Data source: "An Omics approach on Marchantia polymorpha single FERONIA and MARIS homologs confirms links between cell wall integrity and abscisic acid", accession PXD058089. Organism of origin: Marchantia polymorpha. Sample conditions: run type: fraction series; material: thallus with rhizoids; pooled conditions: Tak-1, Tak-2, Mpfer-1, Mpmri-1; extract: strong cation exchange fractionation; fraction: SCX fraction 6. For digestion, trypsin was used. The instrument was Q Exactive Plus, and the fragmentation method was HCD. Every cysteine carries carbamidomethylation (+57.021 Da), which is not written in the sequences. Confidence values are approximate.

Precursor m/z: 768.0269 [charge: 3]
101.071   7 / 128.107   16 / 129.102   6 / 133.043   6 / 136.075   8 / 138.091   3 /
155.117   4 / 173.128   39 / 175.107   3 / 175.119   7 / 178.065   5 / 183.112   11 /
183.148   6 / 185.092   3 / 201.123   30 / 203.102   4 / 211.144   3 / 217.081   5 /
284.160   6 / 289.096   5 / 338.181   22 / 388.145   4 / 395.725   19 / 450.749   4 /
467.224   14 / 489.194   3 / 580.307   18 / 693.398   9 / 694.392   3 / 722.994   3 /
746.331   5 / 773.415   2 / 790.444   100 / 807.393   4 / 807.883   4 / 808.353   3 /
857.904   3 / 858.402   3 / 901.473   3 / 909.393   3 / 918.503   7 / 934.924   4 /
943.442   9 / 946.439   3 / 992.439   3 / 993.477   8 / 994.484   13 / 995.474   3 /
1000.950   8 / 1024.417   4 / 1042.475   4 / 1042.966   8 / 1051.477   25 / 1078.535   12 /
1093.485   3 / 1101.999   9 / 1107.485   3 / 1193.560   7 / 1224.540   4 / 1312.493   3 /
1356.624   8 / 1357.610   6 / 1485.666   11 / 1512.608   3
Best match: VTTDGNTKEYDCQPLLEYR (99%)
Molecular formula: C98H152N26O36S; Mass error: +0.2 ppm; Cleavages seen: 16 of 18; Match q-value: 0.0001; Species: Marchantia polymorpha; Measured neutral mass: 2301.059 Da; Stretches of unproven order: G5-N6, T7-K8
Assigned peaks:
101.071   7 <imm(Q)> / 128.107   16 <?> / 129.102   6 <?> / 133.043   6 <imm(C(cam))> / 136.075   8 <imm(Y)> / 138.091   3 <?> /
155.117   4 <?> / 173.128   39 <a2> / 175.107   3 <int. TT-CO> / 175.119   7 <y1> / 178.065   5 <?> / 183.112   11 <b2-H2O> /
183.148   6 <int. PL-CO> / 185.092   3 <int. TT-H2O> / 201.123   30 <b2> / 203.102   4 <int. TT> / 211.144   3 <int. PL> / 217.081   5 <int. TD> /
284.160   6 <b3-H2O> / 289.096   5 <int. CQ> / 338.181   22 <y2> / 388.145   4 <int. TDGN> / 395.725   19 <y6++> / 450.749   4 <y7-H2O++> /
467.224   14 <y3> / 489.194   3 <?> / 580.307   18 <y4> / 693.398   9 <y5> / 694.392   3 <?> / 722.994   3 <?> /
746.331   5 <?> / 773.415   2 <y6-NH3> / 790.444   100 <y6> / 807.393   4 <?> / 807.883   4 <?> / 808.353   3 <?> /
857.904   3 <y13++> / 858.402   3 <y13++ 13C> / 901.473   3 <y7-NH3> / 909.393   3 <?> / 918.503   7 <y7> / 934.924   4 <y15-NH3++> /
943.442   9 <y15++> / 946.439   3 <b9> / 992.439   3 <y16-NH3++> / 993.477   8 <?> / 994.484   13 <?> / 995.474   3 <?> /
1000.950   8 <y16++> / 1024.417   4 <?> / 1042.475   4 <y17-H2O++> / 1042.966   8 <y17-NH3++> / 1051.477   25 <y17++> / 1078.535   12 <y8> /
1093.485   3 <y18-NH3++> / 1101.999   9 <y18++> / 1107.485   3 <?> / 1193.560   7 <y9> / 1224.540   4 <b11> / 1312.493   3 <?> /
1356.624   8 <y10> / 1357.610   6 <?> / 1485.666   11 <y11> / 1512.608   3 <?>